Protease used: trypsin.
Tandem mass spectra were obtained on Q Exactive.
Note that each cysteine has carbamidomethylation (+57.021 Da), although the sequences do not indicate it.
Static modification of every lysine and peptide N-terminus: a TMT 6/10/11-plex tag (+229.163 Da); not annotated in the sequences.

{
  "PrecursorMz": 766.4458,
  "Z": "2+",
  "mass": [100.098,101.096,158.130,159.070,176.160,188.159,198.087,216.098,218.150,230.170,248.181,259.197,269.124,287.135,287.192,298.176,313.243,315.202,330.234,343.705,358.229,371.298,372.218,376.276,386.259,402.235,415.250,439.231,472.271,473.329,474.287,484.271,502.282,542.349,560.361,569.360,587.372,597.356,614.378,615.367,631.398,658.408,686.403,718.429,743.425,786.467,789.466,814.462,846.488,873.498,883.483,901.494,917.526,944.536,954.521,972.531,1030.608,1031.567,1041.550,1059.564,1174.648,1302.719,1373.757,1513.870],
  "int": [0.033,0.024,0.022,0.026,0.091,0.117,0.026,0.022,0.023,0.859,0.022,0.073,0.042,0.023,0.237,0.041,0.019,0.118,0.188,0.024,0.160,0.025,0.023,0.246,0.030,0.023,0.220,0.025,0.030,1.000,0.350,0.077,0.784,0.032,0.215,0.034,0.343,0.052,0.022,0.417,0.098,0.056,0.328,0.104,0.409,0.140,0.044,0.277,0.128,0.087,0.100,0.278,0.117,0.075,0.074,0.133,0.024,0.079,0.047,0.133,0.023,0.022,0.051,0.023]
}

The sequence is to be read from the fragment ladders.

With a charge of 2+, the precursor at m/z 766.4458 amounts to 1530.877 Da as a neutral molecule.

y ladder as read from the C-terminus, with water plus a proton (19.018) as the base:
y1 376.276: +357.258 = K(+229.16)
y2 473.329: +97.053 = P
y3 560.361: +87.032 = S
y4 631.398: +71.037 = A
y5 718.429: +87.031 = S
y6 789.466: +71.037 = A
y7 846.488: +57.022 = G
y8 917.526: +71.038 = A
y9 1030.608: +113.082 = L/I
MH+ minus the last y ion: 501.28 = an unresolved gap

b series, read from the N-terminus, starting from a proton (1.007):
b1 287.192: +286.185 = G with the terminal +229.16
b2 358.229: +71.037 = A
b3 415.250: +57.021 = G
b4 502.282: +87.032 = S
b5 615.367: +113.085 = L/I
b6 686.403: +71.036 = A
b7 743.425: +57.022 = G
b8 814.462: +71.037 = A
b9 901.494: +87.032 = S
b10 972.531: +71.037 = A
b11 1059.564: +87.033 = S
Between the last b ion and the whole peptide (MH+ - H2O): 454.31 = a gap that fits K(+229.16) + P (order open)

The matched peptide is GAGSIAGASASPK, calculated mass 1530.877 Da. The masses do not tell L from I, so that choice is not read from the ladders.

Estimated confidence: 99%
Fragment assignments:
198.087	internal-AGS-H2O
216.098	internal-AGS
230.170	tag ion
259.197	a1
287.135	internal-AGAS
287.192	b1
330.234	a2
358.229	b2
376.276	y1
415.250	b3
473.329	y2
474.287	a4
484.271	b4-H2O
502.282	b4
542.349	y3-H2O
560.361	y3
587.372	a5
597.356	b5-H2O
615.367	b5
631.398	y4
658.408	a6
686.403	b6
718.429	y5
743.425	b7
786.467	a8
789.466	y6
814.462	b8
846.488	y7
873.498	a9
883.483	b9-H2O
901.494	b9
917.526	y8
944.536	a10
954.521	b10-H2O
972.531	b10
1030.608	y9
1031.567	a11
1041.550	b11-H2O
1059.564	b11